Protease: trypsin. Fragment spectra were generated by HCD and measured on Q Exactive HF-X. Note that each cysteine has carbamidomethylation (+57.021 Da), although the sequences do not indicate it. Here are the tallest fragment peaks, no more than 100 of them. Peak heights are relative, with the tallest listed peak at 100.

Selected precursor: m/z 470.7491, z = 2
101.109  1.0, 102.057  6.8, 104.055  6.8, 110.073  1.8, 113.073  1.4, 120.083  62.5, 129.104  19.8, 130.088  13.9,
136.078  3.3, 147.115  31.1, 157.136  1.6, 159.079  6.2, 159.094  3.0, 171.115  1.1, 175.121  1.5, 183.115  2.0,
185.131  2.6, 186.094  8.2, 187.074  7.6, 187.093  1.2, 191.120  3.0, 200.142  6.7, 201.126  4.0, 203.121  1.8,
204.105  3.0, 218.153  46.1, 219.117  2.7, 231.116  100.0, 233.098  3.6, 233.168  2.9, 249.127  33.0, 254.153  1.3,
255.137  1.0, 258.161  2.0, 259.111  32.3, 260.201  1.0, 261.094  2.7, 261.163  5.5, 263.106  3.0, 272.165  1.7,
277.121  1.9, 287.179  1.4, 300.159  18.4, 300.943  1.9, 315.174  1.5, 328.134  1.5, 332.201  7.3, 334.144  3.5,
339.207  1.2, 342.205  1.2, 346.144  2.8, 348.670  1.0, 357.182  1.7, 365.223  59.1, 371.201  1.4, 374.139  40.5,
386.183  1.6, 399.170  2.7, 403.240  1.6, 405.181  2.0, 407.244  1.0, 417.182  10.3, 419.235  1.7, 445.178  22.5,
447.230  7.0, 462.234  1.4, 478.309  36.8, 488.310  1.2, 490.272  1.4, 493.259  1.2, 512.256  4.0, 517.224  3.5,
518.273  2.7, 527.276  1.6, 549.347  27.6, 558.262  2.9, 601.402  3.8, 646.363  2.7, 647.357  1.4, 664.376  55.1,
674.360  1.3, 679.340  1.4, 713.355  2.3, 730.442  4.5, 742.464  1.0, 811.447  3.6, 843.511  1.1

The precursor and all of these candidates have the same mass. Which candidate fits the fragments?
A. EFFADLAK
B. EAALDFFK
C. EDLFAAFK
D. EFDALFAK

Candidate D. Matched b and y ions: 5 for A, 2 for B, 3 for C and 8 for D.

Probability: 99%
Marked peaks: 120.083 -> imm F | 365.223 -> y3 | 664.376 -> y6 | 218.153 -> y2 | 374.139 -> b3-H2O | 478.309 -> y4 | 249.127 -> a2 | 259.111 -> b2-H2O | 147.115 -> y1 | 549.347 -> y5 | 445.178 -> b4-H2O | 129.104 -> y1-H2O | 300.159 -> internal DAL | 130.088 -> y1-NH3 | 187.074 -> internal DA | 332.201 -> internal ALF | 447.230 -> internal FDAL | 102.057 -> a1 | 200.142 -> y2-H2O | 159.079 -> internal DA-CO | 261.163 -> internal LF | 201.126 -> y2-NH3 | 811.447 -> y7 | 334.144 -> internal FDA | 263.106 -> internal FD | 191.120 -> internal FA-CO | 233.168 -> internal LF-CO | 558.262 -> b5-H2O | 219.117 -> internal FA | 646.363 -> y6-H2O | 185.131 -> internal AL | 277.121 -> b2 | 403.240 -> internal ALFA | 157.136 -> internal AL-CO | 462.234 -> precursor-NH3++ | 101.109 -> imm K